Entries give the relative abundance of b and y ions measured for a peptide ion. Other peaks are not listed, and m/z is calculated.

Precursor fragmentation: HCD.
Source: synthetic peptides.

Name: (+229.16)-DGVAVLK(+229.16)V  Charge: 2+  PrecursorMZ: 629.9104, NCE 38
345.197; 69 <b1>
402.219; 42 <b2>
475.344; 68 <y2>
501.287; 81 <b3>
571.371; 87 <b7++>
572.324; 100 <b4>
588.428; 72 <y3>
671.393; 95 <b5>
687.497; 38 <y4>
758.534; 70 <y5>
784.477; 60 <b6>
857.602; 17 <y6>
914.624; 43 <y7>

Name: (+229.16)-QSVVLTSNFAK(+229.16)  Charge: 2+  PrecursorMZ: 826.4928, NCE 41
358.229; 65 <b1>
376.276; 46 <y1>
445.261; 100 <b2>
447.313; 31 <y2>
544.329; 91 <b3>
594.381; 17 <y3>
604.366; 1 <y9++>
643.398; 76 <b4>
708.424; 11 <y4>
756.482; 30 <b5>
795.456; 17 <y5>
857.529; 10 <b6>
896.504; 16 <y6>
944.561; 4 <b7>
1009.588; 11 <y7>
1058.604; 7 <b8>
1108.656; 7 <y8>
1205.673; 2 <b9>
1207.725; 2 <y9>
1276.710; 1 <b10>
1294.757; 3 <y10>

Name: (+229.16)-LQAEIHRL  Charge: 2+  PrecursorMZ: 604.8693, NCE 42
288.203; 12 <y2>
343.254; 31 <b1>
425.262; 19 <y3>
461.271; 6 <b6++>
471.313; 28 <b2>
538.346; 18 <y4>
539.322; 10 <b7++>
542.350; 24 <b3>
667.389; 5 <y5>
671.393; 100 <b4>
738.426; 10 <y6>
784.477; 41 <b5>
866.484; 22 <y7>
921.536; 12 <b6>

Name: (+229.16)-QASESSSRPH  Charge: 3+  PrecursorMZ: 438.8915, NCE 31
156.077; 16 <y1>
253.130; 15 <y2>
292.151; 11 <y5++>
335.667; 24 <y6++>
358.229; 71 <b1>
409.231; 6 <y3>
429.266; 87 <b2>
496.263; 47 <y4>
516.298; 85 <b3>
531.773; 8 <b8++>
583.295; 68 <y5>
645.341; 59 <b4>
670.327; 100 <y6>
732.373; 8 <b5>
799.369; 10 <y7>

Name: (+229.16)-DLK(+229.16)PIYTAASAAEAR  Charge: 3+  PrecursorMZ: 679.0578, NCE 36
175.119; 42 <y1>
246.156; 100 <y2>
345.197; 48 <b1>
408.273; 71 <b3++>
446.236; 6 <y4>
456.800; 16 <b4++>
458.281; 19 <b2>
513.342; 52 <b5++>
517.273; 6 <y5>
594.873; 42 <b6++>
604.305; 16 <y6>
645.397; 35 <b7++>
675.342; 23 <y7>
680.916; 42 <b8++>
716.434; 29 <b9++>
746.379; 23 <y8>
759.950; 23 <b10++>
789.446; 10 <y13++>
795.469; 10 <b11++>
815.539; 10 <b3>
830.987; 10 <b12++>
845.988; 16 <y14++>
847.427; 26 <y9>
895.509; 10 <b13++>
931.027; 6 <b14++>
1010.490; 19 <y10>
1123.574; 3 <y11>
1220.627; 29 <y12>

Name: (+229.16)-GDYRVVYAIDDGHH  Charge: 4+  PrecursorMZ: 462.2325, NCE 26
156.077; 7 <y1>
233.096; 2 <y4++>
290.609; 4 <y5++>
347.151; 2 <y6++>
350.157; 4 <y3>
402.219; 9 <b2>
410.729; 2 <b5++>
460.264; 13 <b6++>
465.184; 9 <y4>
541.795; 33 <b7++>
577.314; 100 <b8++>
580.211; 32 <y5>
633.856; 7 <b9++>
691.369; 3 <b10++>
693.295; 3 <y6>

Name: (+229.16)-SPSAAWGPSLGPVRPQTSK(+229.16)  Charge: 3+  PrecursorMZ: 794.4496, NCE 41
317.202; 100 <b1>
376.276; 22 <y1>
395.237; 4 <y5++>
463.308; 17 <y2>
473.288; 15 <y6++>
501.287; 22 <b3>
564.355; 16 <y3>
571.348; 4 <y8++>
572.324; 39 <b4>
599.859; 8 <y9++>
643.361; 54 <b5>
656.401; 4 <y10++>
692.414; 6 <y4>
748.443; 21 <y12++>
776.954; 37 <y13++>
789.467; 70 <y5>
829.441; 22 <b6>
869.994; 20 <y14++>
886.462; 19 <b7>
905.512; 10 <y15++>
941.031; 8 <y16++>
945.568; 3 <y6>
984.547; 5 <y17++>
1033.073; 25 <y18++>
1070.547; 4 <b9>
1141.689; 4 <y8>
1198.711; 7 <y9>
1398.827; 5 <y11>
1495.879; 7 <y12>
1552.901; 12 <y13>
1738.980; 3 <y14>

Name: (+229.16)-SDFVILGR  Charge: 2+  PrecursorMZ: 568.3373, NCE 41
175.119; 56 <y1>
232.140; 13 <y2>
317.202; 8 <b1>
345.224; 12 <y3>
432.229; 60 <b2>
458.309; 11 <y4>
557.377; 7 <y5>
579.298; 84 <b3>
678.366; 100 <b4>
704.445; 55 <y6>
791.450; 36 <b5>
819.472; 9 <y7>
904.534; 5 <b6>

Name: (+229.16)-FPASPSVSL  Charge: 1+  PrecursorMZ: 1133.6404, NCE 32
219.134; 3 <y2>
318.202; 2 <y3>
377.239; 100 <b1>
474.291; 11 <b2>
502.287; 28 <y5>
545.328; 41 <b3>
589.319; 9 <y6>
632.361; 80 <b4>
757.409; 30 <y8>
816.445; 19 <b6>
915.514; 18 <b7>
1002.546; 9 <b8>

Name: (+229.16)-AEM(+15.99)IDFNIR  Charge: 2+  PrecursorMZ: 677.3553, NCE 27
175.119; 27 <y1>
301.207; 9 <b1>
402.246; 9 <y3>
430.250; 18 <b2>
549.314; 100 <y4>
577.285; 5 <b3>
690.369; 5 <b4>
805.396; 50 <b5>
924.461; 5 <y7>
952.465; 5 <b6>
1053.503; 5 <y8>
1066.508; 9 <b7>
1179.592; 9 <b8>

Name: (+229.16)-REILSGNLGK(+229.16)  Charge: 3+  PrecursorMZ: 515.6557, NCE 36
193.639; 3 <b1++>
258.161; 12 <b2++>
273.694; 4 <y3++>
314.703; 8 <b3++>
371.245; 6 <b4++>
376.276; 29 <y1>
386.271; 4 <b1>
414.761; 6 <b5++>
433.297; 100 <y2>
443.271; 14 <b6++>
500.293; 55 <b7++>
515.314; 71 <b2>
546.381; 30 <y3>
556.835; 13 <b8++>
585.346; 7 <b9++>
628.398; 4 <b3>
660.424; 7 <y4>
717.446; 9 <y5>
741.482; 5 <b4>
804.478; 14 <y6>
885.536; 8 <b6>
917.562; 4 <y7>
999.578; 23 <b7>